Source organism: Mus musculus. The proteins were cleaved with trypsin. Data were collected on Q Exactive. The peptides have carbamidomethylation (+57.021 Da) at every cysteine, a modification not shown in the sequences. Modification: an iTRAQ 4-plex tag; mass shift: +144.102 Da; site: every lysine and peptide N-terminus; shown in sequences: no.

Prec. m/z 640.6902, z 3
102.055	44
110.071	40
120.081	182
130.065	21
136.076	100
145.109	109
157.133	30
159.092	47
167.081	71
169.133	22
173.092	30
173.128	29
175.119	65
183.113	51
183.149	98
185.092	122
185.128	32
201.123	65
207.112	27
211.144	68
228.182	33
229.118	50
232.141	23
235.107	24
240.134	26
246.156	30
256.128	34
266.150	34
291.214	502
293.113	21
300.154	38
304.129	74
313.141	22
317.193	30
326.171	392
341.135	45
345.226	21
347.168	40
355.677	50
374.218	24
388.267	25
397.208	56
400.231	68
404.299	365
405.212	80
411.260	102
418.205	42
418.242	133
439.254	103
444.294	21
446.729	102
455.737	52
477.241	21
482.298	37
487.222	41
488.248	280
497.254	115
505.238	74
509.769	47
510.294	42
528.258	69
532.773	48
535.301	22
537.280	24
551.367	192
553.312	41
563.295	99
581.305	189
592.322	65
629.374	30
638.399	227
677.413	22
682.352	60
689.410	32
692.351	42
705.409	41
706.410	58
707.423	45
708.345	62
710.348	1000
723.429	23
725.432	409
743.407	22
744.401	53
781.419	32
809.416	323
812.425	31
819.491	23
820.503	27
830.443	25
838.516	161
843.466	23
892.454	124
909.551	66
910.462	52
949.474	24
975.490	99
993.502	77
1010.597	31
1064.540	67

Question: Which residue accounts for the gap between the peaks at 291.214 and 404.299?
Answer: They sit 113.085 apart, and that matches leucine or isoleucine (L/I) (residue mass 113.084).

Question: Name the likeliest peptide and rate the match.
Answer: TATYEVTTALSSFLK (confidence 0.99)

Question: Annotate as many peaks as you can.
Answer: [(102.055, "immonium E"), (120.081, "immonium F"), (136.076, "immonium Y"), (145.109, "tag ion"), (157.133, "int AL-CO"), (173.092, "int AT"), (173.128, "int VT-CO"), (183.113, "int VT-H2O"), (185.128, "int AL"), (201.123, "int VT"), (207.112, "int SF-CO"), (229.118, "int EV"), (235.107, "int SF"), (246.156, "b1"), (291.214, "y1"), (293.113, "int YE"), (317.193, "b2"), (400.231, "b3-H2O"), (404.299, "y2"), (418.242, "b3"), (551.367, "y3"), (553.312, "a4"), (563.295, "b4-H2O"), (581.305, "b4"), (638.399, "y4"), (682.352, "a5"), (707.423, "y5-H2O"), (710.348, "b5"), (725.432, "y5"), (743.407, "y12-NH3 2+"), (781.419, "a6"), (809.416, "b6"), (820.503, "y6-H2O"), (838.516, "y6"), (892.454, "b7-H2O"), (909.551, "y7"), (910.462, "b7"), (993.502, "b8-H2O"), (1010.597, "y8"), (1064.540, "b9-H2O")]

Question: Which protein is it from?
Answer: Interferon-induced very large GTPase 1 (Gvin1, Q80SU7), residues 672 to 686.

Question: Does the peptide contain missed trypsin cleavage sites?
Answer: Missed cleavages: none.

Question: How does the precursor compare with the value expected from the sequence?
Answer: Computed m/z 640.6905, giving -0.4 ppm error.

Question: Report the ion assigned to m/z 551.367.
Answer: You are looking at y3 at m/z 551.367, which corresponds to the last 3 residues (FLK), charge 1+.